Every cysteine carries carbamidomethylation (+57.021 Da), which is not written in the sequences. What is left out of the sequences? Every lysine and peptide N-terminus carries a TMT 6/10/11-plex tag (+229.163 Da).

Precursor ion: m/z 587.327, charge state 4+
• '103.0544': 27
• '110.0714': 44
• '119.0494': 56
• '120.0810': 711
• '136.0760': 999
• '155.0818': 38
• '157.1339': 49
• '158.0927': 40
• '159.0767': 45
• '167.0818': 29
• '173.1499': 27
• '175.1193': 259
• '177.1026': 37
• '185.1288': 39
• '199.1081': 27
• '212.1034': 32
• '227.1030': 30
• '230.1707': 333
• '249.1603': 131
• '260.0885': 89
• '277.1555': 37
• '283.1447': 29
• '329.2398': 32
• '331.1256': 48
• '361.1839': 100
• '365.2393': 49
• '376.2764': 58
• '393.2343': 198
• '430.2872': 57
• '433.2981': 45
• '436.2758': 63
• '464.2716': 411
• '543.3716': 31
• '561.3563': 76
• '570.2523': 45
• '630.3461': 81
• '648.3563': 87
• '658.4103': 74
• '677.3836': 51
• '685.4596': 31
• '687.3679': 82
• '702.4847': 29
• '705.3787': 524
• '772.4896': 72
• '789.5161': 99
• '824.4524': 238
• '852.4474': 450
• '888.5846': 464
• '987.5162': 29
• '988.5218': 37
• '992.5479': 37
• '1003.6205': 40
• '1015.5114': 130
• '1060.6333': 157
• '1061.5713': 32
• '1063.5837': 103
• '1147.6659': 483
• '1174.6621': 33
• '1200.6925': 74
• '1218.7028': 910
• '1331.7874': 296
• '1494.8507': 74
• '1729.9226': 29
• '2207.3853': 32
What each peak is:
ion	m/z
imm(F)	120.08
imm(Y)	136.08
int(IA-28)	157.13
y1-17	158.09
int(AS)	159.08
y1	175.12
int(IA)	185.13
tag ion	230.17
int(YI-28)	249.16
int(SGD)	260.09
int(YI)	277.16
int(ASGD)	331.13
a1	365.24
b1	393.23
a2	436.28
b2	464.27
b4-18	630.35
b4	648.36
a5	677.38
y4-17	685.46
b5-18	687.37
y4	702.48
b5	705.38
y5-17	772.49
y5	789.52
a6	824.45
b6	852.45
y6	888.58
a7	987.52
y7	1003.62
b7	1015.51
y8	1060.63
y9	1147.67
y10-18	1200.69
y10	1218.70
y11	1331.79
y12	1494.85
Shortlist:
* YAPSGFYIASGDVSGKLR, 99%
Modifications: only the fixed ones
Chemical formula: C102[13C]8H170N24[15N]2O30
Calculated mass: 2345.2785 Da
Intensity explained: 87%
Backbone bonds with an ion: 14 of 17
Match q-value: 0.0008
From protein: WD repeat-containing protein 1 (WDR1, O75083)
Taxon: Homo sapiens

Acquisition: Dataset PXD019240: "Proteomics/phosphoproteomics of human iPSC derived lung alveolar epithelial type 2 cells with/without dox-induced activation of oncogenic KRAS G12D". Sample from Homo sapiens. Tryptic digestion, TMT 10-plex labelling of eight samples, pooling, basic reversed-phase HPLC into 12 fractions; each fraction analysed directly for proteome and after phosphopeptide enrichment; HCD on Q Exactive HF-X; MaxQuant/Andromeda peak lists. Recorded for this sample: strain: iPSC line with NKX2-1 GFP and SFTPC tdTomato reporters; material: iPSC-derived alveolar epithelial type 2 cells; genotype: doxycycline-inducible KRAS G12D in AAVS1; extract: whole proteome; tmt mix: doxycycline vs vehicle. Enzymatic digestion was performed using trypsin. These spectra were measured on Q Exactive HF-X. Where isotope peaks gave a fragment's charge, it was converted to its singly charged m/z.